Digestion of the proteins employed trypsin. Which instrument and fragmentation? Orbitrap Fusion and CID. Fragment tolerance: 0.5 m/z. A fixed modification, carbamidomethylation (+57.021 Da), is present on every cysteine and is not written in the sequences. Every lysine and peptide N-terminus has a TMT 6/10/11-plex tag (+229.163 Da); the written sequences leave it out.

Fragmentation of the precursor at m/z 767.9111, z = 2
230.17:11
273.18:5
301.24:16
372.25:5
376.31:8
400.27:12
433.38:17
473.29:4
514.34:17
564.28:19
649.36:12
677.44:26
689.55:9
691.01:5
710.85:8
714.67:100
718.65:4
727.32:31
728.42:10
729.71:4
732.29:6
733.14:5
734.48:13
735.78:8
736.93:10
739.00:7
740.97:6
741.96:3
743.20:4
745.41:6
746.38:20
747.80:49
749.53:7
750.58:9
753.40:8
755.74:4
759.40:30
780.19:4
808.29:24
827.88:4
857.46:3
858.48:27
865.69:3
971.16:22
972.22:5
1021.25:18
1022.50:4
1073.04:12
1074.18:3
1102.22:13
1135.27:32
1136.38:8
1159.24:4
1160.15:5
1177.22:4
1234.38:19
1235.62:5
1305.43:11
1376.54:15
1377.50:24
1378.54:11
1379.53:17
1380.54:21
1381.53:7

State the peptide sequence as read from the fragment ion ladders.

The precursor sits at m/z 767.9111 with charge 2+, so the neutral mass is 1533.808 Da.

The y series is read from the C-terminus and starts from water plus a proton (19.018):
y1 376.31: +357.29 = K(+229.16)
y2 433.38: +57.07 = G
y3 564.28: +130.90 = M
y4 727.32: +163.04 = Y
y5 858.48: +131.16 = M
y6 1021.25: +162.77 = Y
y7 1135.27: +114.02 = N
y8 1234.38: +99.11 = V
Subtract the last y ion from the whole peptide (MH+): 300.43 = A with the terminal +229.16

Stepping through the b ions from the N-terminus, beginning from a proton (1.007):
b1 301.24: +300.23 = A with the terminal +229.16
b2 400.27: +99.03 = V
b3 514.34: +114.07 = N
b4 677.44: +163.10 = Y
b5 808.29: +130.85 = M
b7 1102.22: +293.93 = a gap that may be F + F, or F + M(+15.99), or M + Y, or M(+15.99) + M(+15.99) (this step gives no order)
Difference between MH+ less water and the last b ion: 414.58 = a gap that may be G + K(+229.16) (this step gives no order)

For the matched peptide, AVNYMYMGK, the calculated mass is 1533.809 Da.

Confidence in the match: 99%
Peak assignments: 1135.27 y(7); 727.32 y(4); 858.48 y(5); 677.44 b(4); 808.29 b(5); 1234.38 y(8); 564.28 y(3); 1021.25 y(6); 433.38 y(2); 514.34 b(3); 301.24 b(1); 1102.22 b(7); 400.27 b(2); 649.36 a(4); 728.42 y(4) isotope; 1136.38 y(7) isotope; 376.31 y(1); 372.25 a(2); 273.18 a(1)